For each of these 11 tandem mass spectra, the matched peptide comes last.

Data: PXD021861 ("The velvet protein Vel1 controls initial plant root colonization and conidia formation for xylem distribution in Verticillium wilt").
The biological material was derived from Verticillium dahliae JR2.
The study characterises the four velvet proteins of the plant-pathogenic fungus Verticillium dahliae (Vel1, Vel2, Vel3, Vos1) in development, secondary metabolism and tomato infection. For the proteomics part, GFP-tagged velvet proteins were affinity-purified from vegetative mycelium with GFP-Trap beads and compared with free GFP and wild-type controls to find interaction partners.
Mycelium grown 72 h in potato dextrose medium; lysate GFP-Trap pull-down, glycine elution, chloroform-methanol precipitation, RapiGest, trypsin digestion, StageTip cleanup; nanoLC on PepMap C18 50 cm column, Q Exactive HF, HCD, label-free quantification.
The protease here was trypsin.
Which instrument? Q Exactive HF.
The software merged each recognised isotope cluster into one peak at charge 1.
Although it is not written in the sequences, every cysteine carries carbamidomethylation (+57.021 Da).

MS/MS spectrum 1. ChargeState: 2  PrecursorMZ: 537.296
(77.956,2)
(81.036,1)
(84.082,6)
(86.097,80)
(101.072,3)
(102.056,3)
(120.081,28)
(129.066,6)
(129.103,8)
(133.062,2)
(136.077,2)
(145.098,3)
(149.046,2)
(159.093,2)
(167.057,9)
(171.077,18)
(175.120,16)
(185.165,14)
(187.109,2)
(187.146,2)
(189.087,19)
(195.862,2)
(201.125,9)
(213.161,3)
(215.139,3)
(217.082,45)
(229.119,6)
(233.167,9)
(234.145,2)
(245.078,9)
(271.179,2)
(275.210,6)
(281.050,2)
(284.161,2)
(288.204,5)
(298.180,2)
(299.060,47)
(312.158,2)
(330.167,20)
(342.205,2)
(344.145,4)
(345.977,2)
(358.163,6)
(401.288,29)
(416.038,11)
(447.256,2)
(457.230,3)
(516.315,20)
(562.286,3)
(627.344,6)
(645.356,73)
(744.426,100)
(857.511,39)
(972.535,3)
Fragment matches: 175.120 y1; 288.204 y2; 401.288 y3; 516.315 y4; 645.356 y5; 744.426 y6; 857.511 y7; 972.535 y8; 217.082 b2; 330.167 b3; 271.179 y2-17; 627.344 y5-18; 312.158 b3-18; 189.087 a2; 185.165 int IV-28; 201.125 int DI-28; 213.161 int IV; 229.119 int DI; 245.078 int ED; 342.205 int IVE; 344.145 int VED; 358.163 int EDL; 457.230 int DIVE; 86.097 Imm-L/I; 102.056 Imm-E
Interpretation: TDIVEDLLR
Conf.: very high
Runners-up: none
Chemical formula: C46H80N12O17
Calculated monoisotopic mass: 1072.5764 Da
Explained intensity: 74%
Bonds covered: 8 of 8
Protein match: Clathrin heavy chain (BJF96_g10103, A0A2J8E1J3)
Location: 1554-1562

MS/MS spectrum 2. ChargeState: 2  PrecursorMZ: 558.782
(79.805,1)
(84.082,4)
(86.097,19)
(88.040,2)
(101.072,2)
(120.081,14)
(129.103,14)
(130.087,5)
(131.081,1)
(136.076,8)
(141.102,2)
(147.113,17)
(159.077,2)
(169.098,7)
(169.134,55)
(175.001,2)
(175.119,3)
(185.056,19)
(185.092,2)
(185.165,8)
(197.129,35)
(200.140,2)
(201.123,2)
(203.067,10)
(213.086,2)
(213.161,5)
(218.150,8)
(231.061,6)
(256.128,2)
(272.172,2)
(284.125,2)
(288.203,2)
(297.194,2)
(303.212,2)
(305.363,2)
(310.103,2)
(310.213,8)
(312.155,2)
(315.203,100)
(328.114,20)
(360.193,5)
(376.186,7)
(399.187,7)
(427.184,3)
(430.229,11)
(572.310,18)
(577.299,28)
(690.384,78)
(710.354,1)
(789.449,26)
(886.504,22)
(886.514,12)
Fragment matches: 147.113 y1; 218.150 y2; 315.203 y3; 430.229 y4; 577.299 y5; 690.384 y6; 789.449 y7; 886.504 y8; 231.061 b2; 328.114 b3; 427.184 b4; 129.103 y1-18; 130.087 y1-17; 200.140 y2-18; 201.123 y2-17; 297.194 y3-18; 310.103 b3-18; 88.040 a1; 203.067 a2; 399.187 a4; 141.102 int PA-28; 169.098 int PA; 169.134 int PV-28; 185.092 int DP-28; 185.165 int VL-28; 197.129 int PV; 213.086 int DP; 213.161 int VL; 284.125 int DPA; 310.213 int PVL; 312.155 int DPV; 376.186 int LFD; 572.310 int PVLFD; 84.082 Imm-K-17; 86.097 Imm-L/I; 120.081 Imm-F
Interpretation: DDPVLFDPAK
Conf.: very high
Runners-up: none
Chemical formula: C51H77N11O17
Calculated monoisotopic mass: 1115.5499 Da
Explained intensity: 90%
Bonds covered: 8 of 9
Protein match: Uncharacterized protein (BJF96_g8607, A0A2J8CKR7)
Location: 253-262

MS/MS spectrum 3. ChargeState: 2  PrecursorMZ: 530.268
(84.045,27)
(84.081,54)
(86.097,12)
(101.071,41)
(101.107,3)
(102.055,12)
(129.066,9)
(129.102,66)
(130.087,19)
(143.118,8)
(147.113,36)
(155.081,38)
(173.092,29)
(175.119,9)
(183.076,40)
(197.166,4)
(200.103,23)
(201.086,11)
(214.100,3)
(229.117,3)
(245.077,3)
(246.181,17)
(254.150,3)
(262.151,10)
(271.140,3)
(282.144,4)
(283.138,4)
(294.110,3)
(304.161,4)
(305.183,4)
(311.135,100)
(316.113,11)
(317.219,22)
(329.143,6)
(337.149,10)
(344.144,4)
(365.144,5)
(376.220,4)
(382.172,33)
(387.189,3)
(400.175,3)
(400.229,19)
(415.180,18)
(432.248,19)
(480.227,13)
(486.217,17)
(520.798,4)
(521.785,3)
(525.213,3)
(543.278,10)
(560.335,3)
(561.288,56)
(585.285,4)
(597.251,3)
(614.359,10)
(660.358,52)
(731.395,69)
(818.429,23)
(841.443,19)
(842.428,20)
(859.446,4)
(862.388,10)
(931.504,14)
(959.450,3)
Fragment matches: 147.113 y1; 246.181 y2; 317.219 y3; 432.248 y4; 561.288 y5; 660.358 y6; 731.395 y7; 859.446 y8; 201.086 b2; 329.143 b3; 129.102 y1-18; 130.087 y1-17; 543.278 y5-18; 841.443 y8-18; 842.428 y8-17; 183.076 b2-18; 311.135 b3-18; 382.172 b4-18; 102.055 a1; 173.092 a2; 200.103 int AQ; 229.117 int VE; 245.077 int ED; 271.140 int AQA; 316.113 int EDA; 344.144 int VED; 415.180 int AVED; 84.045 Imm-E-18; 84.081 Imm-K-17; 101.071 Imm-Q; 101.107 Imm-K
Interpretation: EAQAVEDAVK
Conf.: very high
Runners-up: none
Chemical formula: C44H74N12O18
Calculated monoisotopic mass: 1058.5244 Da
Explained intensity: 75%
Bonds covered: 8 of 9

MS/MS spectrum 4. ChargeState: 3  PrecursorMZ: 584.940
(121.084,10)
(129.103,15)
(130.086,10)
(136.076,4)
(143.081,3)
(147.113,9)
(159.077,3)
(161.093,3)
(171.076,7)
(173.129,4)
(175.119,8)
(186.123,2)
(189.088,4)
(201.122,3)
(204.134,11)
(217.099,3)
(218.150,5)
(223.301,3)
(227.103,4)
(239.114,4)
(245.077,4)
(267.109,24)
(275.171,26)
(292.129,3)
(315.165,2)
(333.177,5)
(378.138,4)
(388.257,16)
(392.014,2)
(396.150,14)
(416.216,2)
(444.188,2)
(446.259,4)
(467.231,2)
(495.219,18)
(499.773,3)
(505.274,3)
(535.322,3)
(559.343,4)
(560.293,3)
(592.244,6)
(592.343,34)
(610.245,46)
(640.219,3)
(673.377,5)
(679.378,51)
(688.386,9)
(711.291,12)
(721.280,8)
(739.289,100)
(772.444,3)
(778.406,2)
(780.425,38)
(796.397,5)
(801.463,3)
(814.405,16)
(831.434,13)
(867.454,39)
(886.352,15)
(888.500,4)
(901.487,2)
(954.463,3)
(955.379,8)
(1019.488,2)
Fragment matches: 147.113 y1; 218.150 y2; 275.171 y3; 388.257 y4; 535.322 y5; 592.343 y6; 679.378 y7; 780.425 y8; 867.454 y9; 267.109 b2; 396.150 b3; 495.219 b4; 610.245 b5; 739.289 b6; 886.352 b7; 129.103 y1-18; 130.086 y1-17; 201.122 y2-17; 378.138 b3-18; 721.280 b6-18; 955.379 b8-18; 239.114 a2; 711.291 a6; 161.093 int ST-28; 171.076 int ST-18; 189.088 int ST; 245.077 int DE; 292.129 int SGF
Interpretation: HEEVDEFSTSGFIGAK
Conf.: very high
Runners-up: none
Chemical formula: C77H113N19O28
Calculated monoisotopic mass: 1751.8002 Da
Explained intensity: 76%
Bonds covered: 14 of 15
Protein match: Branched-chain-amino-acid aminotransferase (BJF96_g6365, A0A444RRT8)
Location: 223-238

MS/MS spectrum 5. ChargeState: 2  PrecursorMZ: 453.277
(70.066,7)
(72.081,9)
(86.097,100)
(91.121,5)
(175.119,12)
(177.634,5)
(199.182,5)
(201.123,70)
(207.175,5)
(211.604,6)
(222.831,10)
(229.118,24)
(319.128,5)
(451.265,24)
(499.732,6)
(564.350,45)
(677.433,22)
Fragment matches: 175.119 y1; 451.265 y3; 564.350 y4; 677.433 y5; 229.118 b2; 201.123 a2; 86.097 Imm-L/I
Interpretation: DLILYIR
Conf.: high
Runners-up: none
Chemical formula: C43H72N10O11
Calculated monoisotopic mass: 904.5382 Da
Explained intensity: 82%
Bonds covered: 4 of 6

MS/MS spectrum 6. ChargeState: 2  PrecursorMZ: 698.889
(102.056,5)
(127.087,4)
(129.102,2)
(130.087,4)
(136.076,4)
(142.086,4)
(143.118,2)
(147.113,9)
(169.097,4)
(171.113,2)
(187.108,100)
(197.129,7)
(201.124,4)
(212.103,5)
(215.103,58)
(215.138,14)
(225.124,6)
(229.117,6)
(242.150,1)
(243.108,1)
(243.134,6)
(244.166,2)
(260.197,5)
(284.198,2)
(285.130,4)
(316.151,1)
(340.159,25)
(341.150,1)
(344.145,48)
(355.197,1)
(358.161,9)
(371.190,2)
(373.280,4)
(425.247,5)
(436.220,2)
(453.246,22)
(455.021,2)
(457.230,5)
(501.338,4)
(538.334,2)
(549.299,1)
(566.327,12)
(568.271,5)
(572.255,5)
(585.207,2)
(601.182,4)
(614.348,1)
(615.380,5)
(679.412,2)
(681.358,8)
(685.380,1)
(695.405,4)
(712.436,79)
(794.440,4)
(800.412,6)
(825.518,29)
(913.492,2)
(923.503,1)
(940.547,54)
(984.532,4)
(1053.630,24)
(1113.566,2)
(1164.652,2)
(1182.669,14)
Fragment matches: 147.113 y1; 260.197 y2; 373.280 y3; 501.338 y4; 615.380 y5; 712.436 y6; 825.518 y7; 940.547 y8; 1053.630 y9; 1182.669 y10; 215.103 b2; 344.145 b3; 457.230 b4; 572.255 b5; 129.102 y1-18; 130.087 y1-17; 695.405 y6-17; 1164.652 y10-18; 187.108 a2; 316.151 a3; 201.124 int VE-28; 212.103 int PN; 215.138 int EI-28; 225.124 int EI-18; 229.117 int VE; 242.150 int QL; 243.108 int NQ; 243.134 int EI; 340.159 int PNQ; 358.161 int EID; 453.246 int LPNQ; 566.327 int PNQLI; 102.056 Imm-E
Interpretation: DVEIDLPNQLIK
Conf.: very high
Runners-up: none
Chemical formula: C62H105N15O21
Calculated monoisotopic mass: 1395.7609 Da
Explained intensity: 86%
Bonds covered: 10 of 11

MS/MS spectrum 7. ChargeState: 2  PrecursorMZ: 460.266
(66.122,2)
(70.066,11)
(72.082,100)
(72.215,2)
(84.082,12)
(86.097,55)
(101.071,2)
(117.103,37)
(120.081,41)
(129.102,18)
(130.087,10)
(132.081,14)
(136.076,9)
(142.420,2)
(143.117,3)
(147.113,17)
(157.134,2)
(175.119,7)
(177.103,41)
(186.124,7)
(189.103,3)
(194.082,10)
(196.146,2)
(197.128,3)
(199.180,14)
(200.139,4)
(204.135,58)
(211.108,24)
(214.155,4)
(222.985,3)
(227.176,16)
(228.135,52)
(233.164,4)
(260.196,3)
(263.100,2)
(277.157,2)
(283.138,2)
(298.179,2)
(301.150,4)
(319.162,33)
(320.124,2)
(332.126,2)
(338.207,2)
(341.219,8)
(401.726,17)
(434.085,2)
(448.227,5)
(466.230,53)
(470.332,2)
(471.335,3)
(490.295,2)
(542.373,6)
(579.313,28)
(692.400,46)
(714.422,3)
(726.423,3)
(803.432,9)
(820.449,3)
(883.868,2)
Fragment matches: 147.113 y1; 204.135 y2; 319.162 y3; 466.230 y4; 579.313 y5; 692.400 y6; 228.135 b2; 341.219 b3; 129.102 y1-18; 130.087 y1-17; 186.124 y2-18; 301.150 y3-18; 803.432 y7-17; 401.726 y7-18^2; 211.108 b2-17; 200.139 a2; 199.180 int LI-28; 227.176 int LI; 320.124 int FDG; 72.082 Imm-V; 84.082 Imm-K-17; 86.097 Imm-L/I; 101.071 Imm-Q; 120.081 Imm-F
Interpretation: VQLIFDGK
Conf.: very high
Runners-up: none
Chemical formula: C43H70N10O12
Calculated monoisotopic mass: 918.5175 Da
Explained intensity: 75%
Bonds covered: 6 of 7
Protein match: Alanine--tRNA ligase (ALA1, A0A2J8DPF8)
Location: 502-509

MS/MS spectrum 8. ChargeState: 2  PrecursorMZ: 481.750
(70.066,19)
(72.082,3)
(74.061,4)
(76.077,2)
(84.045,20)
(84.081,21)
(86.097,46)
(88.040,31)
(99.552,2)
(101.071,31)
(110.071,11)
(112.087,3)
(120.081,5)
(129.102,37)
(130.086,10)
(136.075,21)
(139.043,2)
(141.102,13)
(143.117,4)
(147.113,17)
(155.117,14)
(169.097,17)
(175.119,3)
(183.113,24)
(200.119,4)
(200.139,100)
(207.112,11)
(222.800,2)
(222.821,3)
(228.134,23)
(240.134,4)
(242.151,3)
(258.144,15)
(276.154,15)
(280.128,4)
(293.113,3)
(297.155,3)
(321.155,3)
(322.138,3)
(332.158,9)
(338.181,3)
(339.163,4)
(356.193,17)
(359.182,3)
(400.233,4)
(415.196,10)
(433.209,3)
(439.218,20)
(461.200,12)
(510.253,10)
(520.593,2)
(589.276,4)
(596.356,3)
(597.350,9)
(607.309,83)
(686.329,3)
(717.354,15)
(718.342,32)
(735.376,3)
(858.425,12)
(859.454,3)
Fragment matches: 147.113 y1; 276.154 y2; 439.218 y3; 510.253 y4; 607.309 y5; 735.376 y6; 228.134 b2; 356.193 b3; 129.102 y1-18; 130.086 y1-17; 258.144 y2-18; 717.354 y6-18; 718.342 y6-17; 359.182 y6-18^2; 338.181 b3-18; 339.163 b3-17; 200.139 a2; 141.102 int PA-28; 169.097 int PA; 242.151 int LQ; 293.113 int YE; 297.155 int QPA; 332.158 int PAY; 461.200 int PAYE; 70.066 Imm-P; 84.045 Imm-E-18; 84.081 Imm-K-17; 86.097 Imm-L/I; 101.071 Imm-Q; 136.075 Imm-Y
Interpretation: NLQPAYEK
Conf.: very high
Runners-up: none
Chemical formula: C43H67N11O14
Calculated monoisotopic mass: 961.4869 Da
Explained intensity: 76%
Bonds covered: 6 of 7
Protein match: protein disulfide-isomerase (BJF96_g9513, A0A2J8DXY0)
Location: 64-71

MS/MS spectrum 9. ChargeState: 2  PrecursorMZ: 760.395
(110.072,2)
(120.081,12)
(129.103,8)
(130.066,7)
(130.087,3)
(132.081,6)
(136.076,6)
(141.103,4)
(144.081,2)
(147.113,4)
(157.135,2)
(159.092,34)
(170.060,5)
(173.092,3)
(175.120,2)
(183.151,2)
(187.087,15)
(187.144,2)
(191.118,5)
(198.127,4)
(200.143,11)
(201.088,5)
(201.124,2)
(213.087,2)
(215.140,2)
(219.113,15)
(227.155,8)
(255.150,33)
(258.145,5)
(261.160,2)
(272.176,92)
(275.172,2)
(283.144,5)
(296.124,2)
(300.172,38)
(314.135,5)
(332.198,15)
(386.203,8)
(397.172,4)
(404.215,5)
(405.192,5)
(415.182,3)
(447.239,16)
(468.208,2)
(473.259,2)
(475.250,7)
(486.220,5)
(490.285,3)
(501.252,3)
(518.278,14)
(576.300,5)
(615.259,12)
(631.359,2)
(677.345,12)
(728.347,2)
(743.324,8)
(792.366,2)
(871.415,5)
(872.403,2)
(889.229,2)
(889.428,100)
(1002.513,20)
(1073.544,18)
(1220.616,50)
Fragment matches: 147.113 y1; 275.172 y2; 404.215 y3; 475.250 y4; 576.300 y5; 677.345 y6; 792.366 y7; 889.428 y8; 1002.513 y9; 1073.544 y10; 1220.616 y11; 300.172 b2; 447.239 b3; 518.278 b4; 631.359 b5; 129.103 y1-18; 130.087 y1-17; 258.145 y2-17; 386.203 y3-18; 871.415 y8-18; 872.403 y8-17; 272.176 a2; 490.285 a4; 173.092 int TA; 191.118 int FA-28; 201.088 int AE; 213.087 int PD; 219.113 int FA; 261.160 int IF; 296.124 int PDT-18; 314.135 int PDT; 332.198 int IFA; 415.182 int PDTT; 486.220 int PDTTA; 615.259 int PDTTAE; 120.081 Imm-F; 159.092 Imm-W
Interpretation: WIFALPDTTAEQK
Conf.: very high
Runners-up: none
Chemical formula: C71H106N16O21
Calculated monoisotopic mass: 1518.7718 Da
Explained intensity: 78%
Bonds covered: 11 of 12

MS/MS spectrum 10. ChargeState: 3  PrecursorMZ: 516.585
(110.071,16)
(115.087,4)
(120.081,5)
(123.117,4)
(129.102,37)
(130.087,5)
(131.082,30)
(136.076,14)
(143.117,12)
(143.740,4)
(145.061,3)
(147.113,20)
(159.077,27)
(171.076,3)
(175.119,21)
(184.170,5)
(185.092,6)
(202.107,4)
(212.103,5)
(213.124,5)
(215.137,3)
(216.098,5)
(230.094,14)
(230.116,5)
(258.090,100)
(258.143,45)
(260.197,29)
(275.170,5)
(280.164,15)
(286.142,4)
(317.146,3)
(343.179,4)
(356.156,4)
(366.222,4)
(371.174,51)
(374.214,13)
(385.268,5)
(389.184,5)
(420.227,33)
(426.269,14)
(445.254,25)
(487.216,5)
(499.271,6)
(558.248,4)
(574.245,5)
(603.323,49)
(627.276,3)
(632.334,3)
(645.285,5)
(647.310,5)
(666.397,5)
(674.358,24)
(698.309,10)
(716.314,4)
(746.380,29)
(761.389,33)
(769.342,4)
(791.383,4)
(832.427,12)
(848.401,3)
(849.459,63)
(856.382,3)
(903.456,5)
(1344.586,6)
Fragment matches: 175.119 y1; 374.214 y3; 445.254 y4; 603.323 y6; 674.358 y7; 761.389 y8; 832.427 y9; 903.456 y10; 159.077 b2; 230.116 b3; 317.146 b4; 574.245 b7; 645.285 b8; 716.314 b9; 499.271 y5-17; 212.103 b3-18; 356.156 b5-18; 627.276 b8-18; 698.309 b9-18; 769.342 b10-18; 856.382 b11-18; 131.082 a2; 216.098 int ASG
Interpretation: SAASGAEAAASASAAAQR
Conf.: very high
Runners-up: none
Chemical formula: C60H102N22O26
Calculated monoisotopic mass: 1546.7336 Da
Explained intensity: 33%
Bonds covered: 12 of 17

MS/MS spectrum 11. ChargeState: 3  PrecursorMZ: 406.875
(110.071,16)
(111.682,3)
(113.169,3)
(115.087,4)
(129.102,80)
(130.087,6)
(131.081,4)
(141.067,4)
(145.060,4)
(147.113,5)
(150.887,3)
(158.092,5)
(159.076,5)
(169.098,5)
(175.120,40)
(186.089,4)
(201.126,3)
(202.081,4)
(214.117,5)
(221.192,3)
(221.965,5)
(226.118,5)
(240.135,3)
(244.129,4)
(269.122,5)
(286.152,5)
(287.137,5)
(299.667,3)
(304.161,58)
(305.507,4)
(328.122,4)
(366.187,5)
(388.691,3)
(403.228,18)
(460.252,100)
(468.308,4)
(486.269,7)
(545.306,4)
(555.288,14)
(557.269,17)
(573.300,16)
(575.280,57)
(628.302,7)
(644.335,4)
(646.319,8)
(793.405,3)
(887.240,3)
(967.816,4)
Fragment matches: 175.120 y1; 304.161 y2; 403.228 y3; 460.252 y4; 575.280 y5; 646.319 y6; 486.269 b5; 573.300 b6; 644.335 b7; 158.092 y1-17; 286.152 y2-18; 287.137 y2-17; 557.269 y5-18; 628.302 y6-18; 555.288 b6-18; 545.306 a6; 131.081 int SA-28; 141.067 int SA-18; 145.060 int SG; 159.076 int SA; 202.081 int NS; 214.117 int VN
Interpretation: KVNSGSADGVER
Conf.: very high
Runners-up: none
Chemical formula: C48H83N17O20
Calculated monoisotopic mass: 1217.6000 Da
Explained intensity: 67%
Bonds covered: 7 of 11
Protein match: HMA domain-containing protein (BJF96_g4090, A0A2J8FG10)
Location: 66-77